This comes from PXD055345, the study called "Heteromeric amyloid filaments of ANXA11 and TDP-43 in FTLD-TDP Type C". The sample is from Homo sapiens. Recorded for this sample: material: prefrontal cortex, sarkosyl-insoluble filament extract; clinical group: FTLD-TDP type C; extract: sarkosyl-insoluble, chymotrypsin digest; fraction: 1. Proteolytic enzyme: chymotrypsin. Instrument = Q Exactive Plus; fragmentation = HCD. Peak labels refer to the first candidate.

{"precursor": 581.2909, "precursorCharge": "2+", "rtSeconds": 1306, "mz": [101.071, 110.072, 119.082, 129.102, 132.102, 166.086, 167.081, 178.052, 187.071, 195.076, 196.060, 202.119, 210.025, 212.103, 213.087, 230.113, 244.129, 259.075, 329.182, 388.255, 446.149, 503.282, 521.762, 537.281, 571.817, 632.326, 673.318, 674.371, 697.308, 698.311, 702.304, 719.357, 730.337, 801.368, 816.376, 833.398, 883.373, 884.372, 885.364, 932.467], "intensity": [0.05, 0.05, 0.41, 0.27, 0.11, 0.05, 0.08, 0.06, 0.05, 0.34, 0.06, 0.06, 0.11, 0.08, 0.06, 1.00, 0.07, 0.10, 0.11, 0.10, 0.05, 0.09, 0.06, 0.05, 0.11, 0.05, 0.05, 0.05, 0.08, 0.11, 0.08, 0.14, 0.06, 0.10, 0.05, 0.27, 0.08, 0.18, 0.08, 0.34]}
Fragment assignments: 132.102 is y1 +L; 388.255 is y4 +KGA; 503.282 is y5 +D; 632.326 is y6 +E; 719.357 is y7 +S; 833.398 is y8 +N; 932.467 is y9 +V; 230.113 is b2 +TQ; 329.182 is b3 +V; 816.376 is y8-NH3; 521.762 is y10-H2O++; 212.103 is b2-H2O; 213.087 is b2-NH3; 202.119 is a2; 244.129 is internal-DK; 446.149 is internal-NSED; 101.071 is imm(Q)
Proposed peptides:
- TQVNSEDKGAL | secure, 99%
Modifications: none | Mass error: -0.1 ppm | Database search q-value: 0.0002 | Taxon: Homo sapiens | Precursor neutral mass: 1160.567 Da | Residues whose order the peaks leave open: T1-Q2, K8-A10